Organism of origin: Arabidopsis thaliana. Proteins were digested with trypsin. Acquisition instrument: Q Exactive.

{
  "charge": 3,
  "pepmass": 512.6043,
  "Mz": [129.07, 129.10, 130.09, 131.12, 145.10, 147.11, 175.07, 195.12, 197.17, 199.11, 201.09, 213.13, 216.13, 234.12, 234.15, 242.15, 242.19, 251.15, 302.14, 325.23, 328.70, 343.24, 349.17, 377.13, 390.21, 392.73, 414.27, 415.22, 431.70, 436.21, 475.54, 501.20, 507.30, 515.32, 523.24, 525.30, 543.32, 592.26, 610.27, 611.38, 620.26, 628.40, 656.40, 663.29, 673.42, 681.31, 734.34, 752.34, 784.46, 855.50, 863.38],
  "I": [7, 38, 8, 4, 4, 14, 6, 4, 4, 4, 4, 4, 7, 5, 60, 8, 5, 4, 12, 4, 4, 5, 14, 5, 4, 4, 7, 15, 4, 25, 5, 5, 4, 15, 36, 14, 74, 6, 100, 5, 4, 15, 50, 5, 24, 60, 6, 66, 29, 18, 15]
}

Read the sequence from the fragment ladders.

The precursor is at m/z 512.6043, its charge is 3+, and its neutral mass is 1534.791 Da.

The y ions, taken from the C-terminus, build up from water plus a proton (19.018):
y1 147.11: +128.09 = K
y2 234.15: +87.04 = S
y3 349.17: +115.02 = D
y4 436.21: +87.04 = S
y5 523.24: +87.03 = S
y6 610.27: +87.03 = S
y7 681.31: +71.04 = A
y8 752.34: +71.03 = A
The gap from the last y ion to the whole peptide (MH+) is 783.46, which corresponds to residues left unassigned

Series: b; read from: N-terminus; start: a proton (1.007):
b2 242.19: +241.18 = possibly K + L/I
b3 343.24: +101.05 = T
b4 414.27: +71.03 = A
b5 543.32: +129.05 = E
b6 656.40: +113.08 = L/I
b7 784.46: +128.06 = Q
b8 855.50: +71.04 = A

Partial sequence: [241.18]TAELQAASSSDSK. Leu and Ile weigh the same, so both are written L.

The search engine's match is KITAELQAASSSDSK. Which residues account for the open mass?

The gap of 241.18 is KI, calculated 241.179.
Its calculated mass is 1534.784 Da, and the precursor gives 1534.791.

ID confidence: firm
Labelled peaks: y1 (147.11), y2 (234.15), y3 (349.17), y4 (436.21), y5 (523.24), y6 (610.27), y7 (681.31), y8 (752.34), b2 (242.19), b3 (343.24), b4 (414.27), b5 (543.32), b6 (656.40), b6^2+ (328.70), b7 (784.46), b7^2+ (392.73), b8 (855.50), y1-18 (129.10), y1-17 (130.09), y2-18 (216.13), y6-18 (592.26), y7-18 (663.29), y8-18 (734.34), y9-17 (863.38), y9-18^2+ (431.70), b3-18 (325.23), b5-18 (525.30), a5 (515.32), a6 (628.40), int SS (175.07), int AE (201.09), int LQ (242.15), int TAE (302.14), int SSSD (377.13), int ITAE (415.22)